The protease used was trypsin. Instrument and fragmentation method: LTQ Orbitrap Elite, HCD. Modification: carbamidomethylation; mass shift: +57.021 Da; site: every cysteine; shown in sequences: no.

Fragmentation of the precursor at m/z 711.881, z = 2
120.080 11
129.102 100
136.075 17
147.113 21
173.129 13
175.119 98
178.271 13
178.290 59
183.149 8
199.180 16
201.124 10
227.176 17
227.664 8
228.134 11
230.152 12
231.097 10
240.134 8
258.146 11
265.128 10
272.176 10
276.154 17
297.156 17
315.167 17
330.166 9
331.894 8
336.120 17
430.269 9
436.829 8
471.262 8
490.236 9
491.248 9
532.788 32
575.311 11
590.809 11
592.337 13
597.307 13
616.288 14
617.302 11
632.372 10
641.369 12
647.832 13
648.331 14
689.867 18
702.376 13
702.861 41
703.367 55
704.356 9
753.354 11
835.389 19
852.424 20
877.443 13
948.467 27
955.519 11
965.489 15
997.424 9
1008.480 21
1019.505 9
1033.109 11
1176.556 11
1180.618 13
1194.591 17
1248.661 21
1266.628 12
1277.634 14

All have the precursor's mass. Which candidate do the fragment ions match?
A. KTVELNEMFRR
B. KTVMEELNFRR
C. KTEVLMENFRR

Candidate C, KTEVLMENFRR. Matching the b and y ions to the spectrum gives 7 for A, 6 for B and 10 for C.

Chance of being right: 0.99
Peak labels: 175.119: y(1) | 703.367: precursor-NH3++ | 702.861: precursor-H2O++ | 532.788: y(8)++ | 948.467: y(7)-NH3 | 1248.661: b(10) | 852.424: y(6) | 835.389: y(6)-NH3 | 965.489: y(7) | 648.331: y(10)++ isotope | 1277.634: y(10)-NH3 | 592.337: y(4) | 647.832: y(10)++ | 702.376: b(6) | 597.307: y(9)++ | 230.152: b(2) | 575.311: y(4)-NH3 | 120.080: imm F | 704.356: y(5)-NH3 | 330.166: internal-TEV